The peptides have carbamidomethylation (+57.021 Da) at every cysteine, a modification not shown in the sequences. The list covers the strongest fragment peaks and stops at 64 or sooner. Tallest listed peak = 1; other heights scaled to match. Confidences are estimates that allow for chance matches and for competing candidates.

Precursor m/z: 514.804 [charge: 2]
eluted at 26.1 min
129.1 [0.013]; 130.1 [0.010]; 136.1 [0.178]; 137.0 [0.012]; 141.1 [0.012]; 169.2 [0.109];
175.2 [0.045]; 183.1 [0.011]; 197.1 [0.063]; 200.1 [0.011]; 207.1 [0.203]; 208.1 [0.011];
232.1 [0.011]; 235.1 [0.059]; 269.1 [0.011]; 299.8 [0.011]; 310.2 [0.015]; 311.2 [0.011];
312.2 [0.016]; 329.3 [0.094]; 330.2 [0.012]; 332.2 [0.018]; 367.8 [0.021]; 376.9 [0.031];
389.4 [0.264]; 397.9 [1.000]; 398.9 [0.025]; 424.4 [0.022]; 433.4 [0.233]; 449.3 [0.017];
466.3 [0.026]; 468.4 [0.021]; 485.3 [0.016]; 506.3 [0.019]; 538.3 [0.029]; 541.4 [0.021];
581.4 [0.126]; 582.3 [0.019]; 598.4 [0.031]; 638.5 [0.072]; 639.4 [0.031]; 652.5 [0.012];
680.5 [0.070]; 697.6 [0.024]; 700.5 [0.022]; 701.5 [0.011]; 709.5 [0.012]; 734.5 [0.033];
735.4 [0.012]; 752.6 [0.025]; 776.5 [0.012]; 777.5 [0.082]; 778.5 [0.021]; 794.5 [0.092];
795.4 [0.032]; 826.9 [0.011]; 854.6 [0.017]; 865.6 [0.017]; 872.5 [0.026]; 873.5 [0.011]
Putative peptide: YAPVIRPGR, confident, 99%
Modifications: none; Calculated monoisotopic mass: 1027.5927 Da; Matched intensity: 62%
Annotation:
175.2 → y1
207.1 → a2
235.1 → b2
329.3 → y3
397.9 → y7²⁺
433.4 → y8²⁺
581.4 → y5-NH3
582.3 → y5-NH3 iso1
598.4 → y5
680.5 → y6-NH3
697.6 → y6
700.5 → b6
701.5 → b6 iso1
777.5 → y7-NH3
778.5 → y7-NH3 iso1
794.5 → y7
795.4 → y7 iso1

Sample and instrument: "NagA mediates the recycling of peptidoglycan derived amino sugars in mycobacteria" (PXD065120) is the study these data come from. Species: Mycolicibacterium smegmatis. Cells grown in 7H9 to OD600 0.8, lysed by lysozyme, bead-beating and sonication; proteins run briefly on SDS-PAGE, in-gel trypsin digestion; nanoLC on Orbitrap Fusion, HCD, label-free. Digested with trypsin. Data acquired on Orbitrap Fusion. Fragments were measured at unit resolution, so match them within 0.5 m/z.